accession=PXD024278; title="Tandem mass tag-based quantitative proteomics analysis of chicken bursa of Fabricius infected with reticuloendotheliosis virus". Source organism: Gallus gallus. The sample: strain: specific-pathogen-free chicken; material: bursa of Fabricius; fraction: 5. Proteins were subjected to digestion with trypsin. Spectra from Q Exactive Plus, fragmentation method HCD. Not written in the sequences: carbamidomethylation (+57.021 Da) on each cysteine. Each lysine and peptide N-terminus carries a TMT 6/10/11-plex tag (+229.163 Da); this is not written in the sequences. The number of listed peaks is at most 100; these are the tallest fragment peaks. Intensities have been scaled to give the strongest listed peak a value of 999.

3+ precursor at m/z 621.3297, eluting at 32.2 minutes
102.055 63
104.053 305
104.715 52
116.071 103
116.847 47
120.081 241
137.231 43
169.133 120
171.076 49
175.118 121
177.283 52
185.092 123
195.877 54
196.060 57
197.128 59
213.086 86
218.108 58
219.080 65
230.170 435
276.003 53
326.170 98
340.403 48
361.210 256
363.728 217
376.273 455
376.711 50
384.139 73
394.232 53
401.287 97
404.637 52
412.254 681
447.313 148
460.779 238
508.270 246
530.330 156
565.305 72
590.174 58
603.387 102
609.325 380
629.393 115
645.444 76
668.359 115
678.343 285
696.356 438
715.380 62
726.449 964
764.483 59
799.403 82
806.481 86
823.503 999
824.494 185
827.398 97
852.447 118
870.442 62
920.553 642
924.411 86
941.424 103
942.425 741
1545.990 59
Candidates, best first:
1) MFTSMDPPPVELIR	99%
Elemental formula: C81[13C]4H137N18[15N]O23S2 | Theoretical neutral mass: 1860.9681 Da | Intensity explained: 76% | Precursor neutral mass: 1860.967 Da | Order taken from the database: F2-T3
Peaks accounted for: E immonium 102.055, M immonium 104.053, F immonium 120.081, internal PV-CO 169.133, y1 175.118, internal DP-CO 185.092, internal PV 197.128, internal DP 213.086, internal SM 219.080, whole tag 230.170, internal PVE 326.170, b1 361.210, y6²⁺ 363.728, y3 401.287, y7²⁺ 412.254, y8²⁺ 460.779, y4 530.330, b3 609.325, y5 629.393, a4 668.359, b4-H2O 678.343, b4 696.356, y6 726.449, a5 799.403, y7-NH3 806.481, y7 823.503, b5 827.398, y8 920.553, b6-H2O 924.411, b6 942.425